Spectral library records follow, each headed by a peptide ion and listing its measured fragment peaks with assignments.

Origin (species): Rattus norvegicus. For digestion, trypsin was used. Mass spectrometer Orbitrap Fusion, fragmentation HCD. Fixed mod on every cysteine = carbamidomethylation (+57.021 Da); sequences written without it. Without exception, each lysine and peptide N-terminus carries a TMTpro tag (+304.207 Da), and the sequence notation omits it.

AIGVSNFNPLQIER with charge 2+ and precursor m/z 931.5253
120.081	6	imm(F)
136.076	7	?
158.092	8	y1-17
173.500	39	?
175.119	52	y1
183.149	11	?
211.144	11	?
223.156	5	?
230.170	37	?
232.177	13	?
233.180	14	?
242.150	5	?
248.194	9	?
251.150	7	?
269.124	6	?
284.124	8	?
287.135	6	y2-17
304.162	6	y2
304.230	7	?
305.214	45	intact tag
323.225	16	?
325.187	6	int NPL
339.203	21	int PLQ
346.116	6	?
348.114	11	?
348.257	53	a1
362.236	5	?
376.252	100	b1
376.288	6	?
388.288	17	?
390.303	12	?
404.282	8	?
406.261	6	?
418.299	27	?
419.257	14	?
441.280	5	?
442.273	5	?
451.320	59	?
452.286	8	int PLQI
461.340	10	a2
489.336	32	b2
497.289	5	?
505.309	10	?
517.367	18	?
518.325	5	?
528.278	5	y4-17
539.316	5	?
540.828	7	?
545.304	7	y4
546.357	26	b3
552.367	5	?
564.403	6	?
604.399	10	?
617.431	9	a4
631.409	12	?
633.860	30	?
645.425	21	b4
690.402	13	?
705.374	6	?
711.379	5	?
732.458	7	b5
734.438	16	?
738.412	5	y6-17
744.494	16	?
755.440	15	y6
806.400	5	?
821.469	5	?
827.476	5	?
832.431	5	?
846.501	9	b6
852.455	7	y7-17
869.483	9	y7
923.517	7	?
941.817	5	?
953.012	5	?
979.538	9	?
993.567	10	b7
1017.556	8	?
1107.612	12	b8
1108.615	18	?
1131.594	7	?
1217.628	17	y10
1218.630	21	y10 13C
1263.999	5	?
1317.696	9	?
1373.718	10	y12
1374.720	35	?
1486.805	5	y13
1487.803	30	?
1558.842	8	?
1631.875	5	?
1633.886	5	?
1684.880	5	?
1685.891	6	?
1688.896	6	?
1690.902	6	?
1701.911	20	?
1702.911	59	?
1705.925	25	?
1706.924	38	?
Probability correct: 0.99